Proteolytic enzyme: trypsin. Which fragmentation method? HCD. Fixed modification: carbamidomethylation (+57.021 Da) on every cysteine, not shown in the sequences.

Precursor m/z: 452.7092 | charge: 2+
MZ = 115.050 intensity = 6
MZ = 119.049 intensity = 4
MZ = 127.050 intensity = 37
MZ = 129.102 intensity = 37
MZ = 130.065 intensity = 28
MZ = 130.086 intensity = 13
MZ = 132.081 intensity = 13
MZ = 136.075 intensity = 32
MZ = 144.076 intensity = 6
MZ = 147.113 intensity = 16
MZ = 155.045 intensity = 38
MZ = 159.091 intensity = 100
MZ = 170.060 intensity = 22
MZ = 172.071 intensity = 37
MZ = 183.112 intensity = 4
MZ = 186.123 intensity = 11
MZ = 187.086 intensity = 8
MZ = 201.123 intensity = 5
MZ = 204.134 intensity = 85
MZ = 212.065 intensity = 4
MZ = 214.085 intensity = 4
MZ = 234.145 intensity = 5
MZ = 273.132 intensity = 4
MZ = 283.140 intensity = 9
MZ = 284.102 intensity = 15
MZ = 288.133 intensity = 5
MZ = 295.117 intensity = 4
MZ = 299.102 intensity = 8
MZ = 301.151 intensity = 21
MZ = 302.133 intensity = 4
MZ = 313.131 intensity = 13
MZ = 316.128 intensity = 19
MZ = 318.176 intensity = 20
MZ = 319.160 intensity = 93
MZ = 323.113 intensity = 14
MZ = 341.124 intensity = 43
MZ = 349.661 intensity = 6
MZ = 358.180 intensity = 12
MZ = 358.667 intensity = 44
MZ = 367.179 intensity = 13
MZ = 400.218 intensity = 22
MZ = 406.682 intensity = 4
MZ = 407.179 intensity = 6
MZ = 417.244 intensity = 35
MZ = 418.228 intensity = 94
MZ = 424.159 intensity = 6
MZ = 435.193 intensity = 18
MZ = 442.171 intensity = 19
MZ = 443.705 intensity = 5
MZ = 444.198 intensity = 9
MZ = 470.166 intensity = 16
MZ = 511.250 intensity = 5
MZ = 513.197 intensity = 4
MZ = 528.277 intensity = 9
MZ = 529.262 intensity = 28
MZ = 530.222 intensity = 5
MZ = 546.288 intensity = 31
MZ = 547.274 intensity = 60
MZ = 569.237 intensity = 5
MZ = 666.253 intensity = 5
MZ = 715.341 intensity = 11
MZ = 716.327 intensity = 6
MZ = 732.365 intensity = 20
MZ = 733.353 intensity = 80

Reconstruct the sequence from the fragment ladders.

The precursor appears at m/z 452.7092 with charge 2+; its neutral mass is 903.404 Da.

y series | from C-terminus | start H2O + H+ (19.018):
y1 147.113: +128.095 = K
y2 204.134: +57.021 = G
y3 319.160: +115.026 = a mass that would fit D
y4 418.228: +99.068 = V
y5 547.274: +129.046 = E
y6 733.353: +186.079 = W
Subtracting the last y ion from MH+: 171.06 = a gap, perhaps G + N

The steps fix {171.06}WEV{115.026}GK, where a mass stands for residues that they leave open.

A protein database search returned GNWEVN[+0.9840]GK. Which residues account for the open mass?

GN weighs 171.064, for the gap of 171.06.
N[+0.9840] weighs 115.027, for the gap of 115.026.
Calculated mass 903.409 Da; observed 903.404 Da.

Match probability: 99%
Labelled peaks: 147.113 -> y1, 204.134 -> y2, 319.160 -> y3, 418.228 -> y4, 547.274 -> y5, 733.353 -> y6, 367.179 -> y6^2, 172.071 -> b2, 129.102 -> y1-H2O, 130.086 -> y1-NH3, 186.123 -> y2-H2O, 301.151 -> y3-H2O, 302.133 -> y3-NH3, 400.218 -> y4-H2O, 529.262 -> y5-H2O, 715.341 -> y6-H2O, 716.327 -> y6-NH3, 358.667 -> y6-NH3^2, 155.045 -> b2-NH3, 341.124 -> b3-NH3, 470.166 -> b4-NH3, 569.237 -> b5-NH3, 144.076 -> a2, 443.705 -> precursor-H2O^2, 444.198 -> precursor-NH3^2, 288.133 -> internal WE-CO, 316.128 -> internal WE, 530.222 -> internal WEVN[+0.9840], 159.091 -> imm(W)